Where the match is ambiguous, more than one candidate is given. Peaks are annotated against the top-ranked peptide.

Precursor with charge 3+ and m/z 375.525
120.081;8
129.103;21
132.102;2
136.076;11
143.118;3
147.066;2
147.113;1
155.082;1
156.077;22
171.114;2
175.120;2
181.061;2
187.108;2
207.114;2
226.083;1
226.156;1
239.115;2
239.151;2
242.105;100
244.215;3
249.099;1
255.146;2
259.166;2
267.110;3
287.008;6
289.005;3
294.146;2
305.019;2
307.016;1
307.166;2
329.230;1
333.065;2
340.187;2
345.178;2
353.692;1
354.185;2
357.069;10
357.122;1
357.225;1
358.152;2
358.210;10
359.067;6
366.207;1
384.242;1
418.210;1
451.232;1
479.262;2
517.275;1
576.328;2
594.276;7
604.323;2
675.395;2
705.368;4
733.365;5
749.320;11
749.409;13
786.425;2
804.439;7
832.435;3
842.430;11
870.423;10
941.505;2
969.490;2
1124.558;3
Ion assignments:
* 156.077 = y1
* 842.430 = a7
* 136.076 = immonium Y
* 870.423 = b7
* 594.276 = b5
* 267.110 = b2
* 1124.558 = prec
* 345.178 = b6-H2O^2
* 969.490 = b8
* 255.146 = y2
* 354.185 = b6^2
* 239.115 = a2
* 418.210 = y3
* 249.099 = b2-H2O
ID: HENGRIYVH (99%)
Bond coverage: 5 of 8
From protein: Cadherin-like protein 26 (CDH26, Q8IXH8)
Residues: 111-119
Species: Homo sapiens
Measured neutral mass: 1123.553 Da
Residues whose order the peaks leave open: H1-E2, N3-R5

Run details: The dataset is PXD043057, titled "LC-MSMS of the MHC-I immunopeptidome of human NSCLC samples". Sample organism: Homo sapiens. Conditions of this sample: material: lung tumor tissue; clinical group: non-small cell lung carcinoma; extract: MHC class I immunoprecipitation (W6/32), eluted peptides. Protease: none. These spectra were measured on orbitrap.